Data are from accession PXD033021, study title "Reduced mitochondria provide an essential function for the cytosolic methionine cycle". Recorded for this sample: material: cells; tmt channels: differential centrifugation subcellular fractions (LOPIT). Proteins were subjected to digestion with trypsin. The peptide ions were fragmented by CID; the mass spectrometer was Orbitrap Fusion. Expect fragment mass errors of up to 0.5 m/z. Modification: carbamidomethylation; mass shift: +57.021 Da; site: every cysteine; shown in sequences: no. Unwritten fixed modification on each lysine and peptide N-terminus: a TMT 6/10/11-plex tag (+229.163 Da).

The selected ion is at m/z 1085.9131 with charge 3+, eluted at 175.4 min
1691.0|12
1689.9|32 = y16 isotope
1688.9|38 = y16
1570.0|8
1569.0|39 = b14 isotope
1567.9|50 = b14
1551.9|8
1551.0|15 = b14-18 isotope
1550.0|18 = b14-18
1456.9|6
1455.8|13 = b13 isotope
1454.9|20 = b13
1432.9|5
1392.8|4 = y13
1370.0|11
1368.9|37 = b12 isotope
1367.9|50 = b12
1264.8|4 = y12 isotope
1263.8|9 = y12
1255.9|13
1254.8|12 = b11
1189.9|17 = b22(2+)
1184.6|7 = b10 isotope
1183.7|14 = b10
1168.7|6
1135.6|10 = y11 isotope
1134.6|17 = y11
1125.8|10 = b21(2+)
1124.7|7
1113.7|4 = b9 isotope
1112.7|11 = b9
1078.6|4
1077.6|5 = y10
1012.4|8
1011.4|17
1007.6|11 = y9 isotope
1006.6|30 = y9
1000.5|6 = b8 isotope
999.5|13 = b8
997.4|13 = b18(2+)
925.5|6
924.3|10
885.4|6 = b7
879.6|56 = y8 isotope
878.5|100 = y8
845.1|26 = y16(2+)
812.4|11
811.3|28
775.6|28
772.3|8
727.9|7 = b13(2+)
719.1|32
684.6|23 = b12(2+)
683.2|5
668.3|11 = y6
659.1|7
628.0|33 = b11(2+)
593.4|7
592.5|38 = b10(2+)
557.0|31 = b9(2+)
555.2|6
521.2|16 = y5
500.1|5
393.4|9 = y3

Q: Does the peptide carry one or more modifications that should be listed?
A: No modification to report.

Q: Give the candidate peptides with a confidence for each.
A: GAEGDLLNLAALSLPAQEEGAQPLFGAAFR (confidence 0.99)

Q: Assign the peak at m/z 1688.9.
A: At m/z 1688.9 the ion is y16, which denotes the last 16 residues (PAQEEGAQPLFGAAFR), charge 1+.

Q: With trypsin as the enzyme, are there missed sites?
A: The peptide contains none.

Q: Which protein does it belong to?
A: AP-3 complex subunit beta (PAPYR_3863, A0ABQ8URH9), residues 776 to 805.